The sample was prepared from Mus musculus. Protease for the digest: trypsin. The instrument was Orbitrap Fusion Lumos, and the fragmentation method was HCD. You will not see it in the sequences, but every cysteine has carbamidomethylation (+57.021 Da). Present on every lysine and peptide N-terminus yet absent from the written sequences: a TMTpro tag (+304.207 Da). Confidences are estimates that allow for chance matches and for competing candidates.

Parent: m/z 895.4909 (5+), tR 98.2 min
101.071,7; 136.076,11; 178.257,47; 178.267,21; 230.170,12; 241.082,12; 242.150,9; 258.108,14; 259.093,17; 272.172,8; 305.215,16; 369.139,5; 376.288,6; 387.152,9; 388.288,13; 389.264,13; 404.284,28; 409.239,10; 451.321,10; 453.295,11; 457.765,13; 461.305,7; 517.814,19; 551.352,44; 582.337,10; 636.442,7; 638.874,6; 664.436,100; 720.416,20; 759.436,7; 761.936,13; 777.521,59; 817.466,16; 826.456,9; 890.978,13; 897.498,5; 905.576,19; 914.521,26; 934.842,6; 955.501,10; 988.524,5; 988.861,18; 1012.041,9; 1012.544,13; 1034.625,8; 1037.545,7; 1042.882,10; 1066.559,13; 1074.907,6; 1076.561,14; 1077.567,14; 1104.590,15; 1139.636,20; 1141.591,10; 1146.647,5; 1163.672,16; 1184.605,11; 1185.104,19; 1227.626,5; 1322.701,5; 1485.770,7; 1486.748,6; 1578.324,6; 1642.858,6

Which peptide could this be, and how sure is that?
VFLLQEELAYYKSEEIEEENRIPQPPPITHPR
Reliability: firm

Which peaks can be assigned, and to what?
101.07 [immonium Q]; 136.08 [immonium Y]; 241.08 [internal-EE-18]; 242.15 [internal-LQ]; 258.11 [internal-QE]; 259.09 [internal-EE]; 272.17 [y2]; 305.22 [cleaved tag]; 369.14 [internal-QEE-18]; 376.29 [a1]; 387.15 [internal-QEE]; 404.28 [b1]; 409.24 [y7^2]; 457.77 [y8^2]; 551.35 [b2]; 636.44 [a3]; 664.44 [b3]; 720.42 [y6]; 759.44 [internal-YYK]; 761.94 [y13^2]; 777.52 [b4]; 817.47 [y7]; 826.46 [y14^2]; 890.98 [y15^2]; 897.50 [y8-17]; 905.58 [b5]; 914.52 [y8]; 955.50 [y16^2]; 988.52 [y22^3]; 988.86 [y22^3 iso1]; 1012.04 [y17^2]; 1012.54 [y17^2 iso1]; 1034.63 [b6]; 1042.88 [y23^3]; 1066.56 [y24^3]; 1076.56 [y18^2]; 1139.64 [y10]; 1146.65 [b7-17]; 1163.67 [b7]; 1184.61 [y20^2]; 1185.10 [y20^2 iso1]

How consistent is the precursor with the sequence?
The deviation from the calculated m/z of 895.4848 is +6.8 ppm.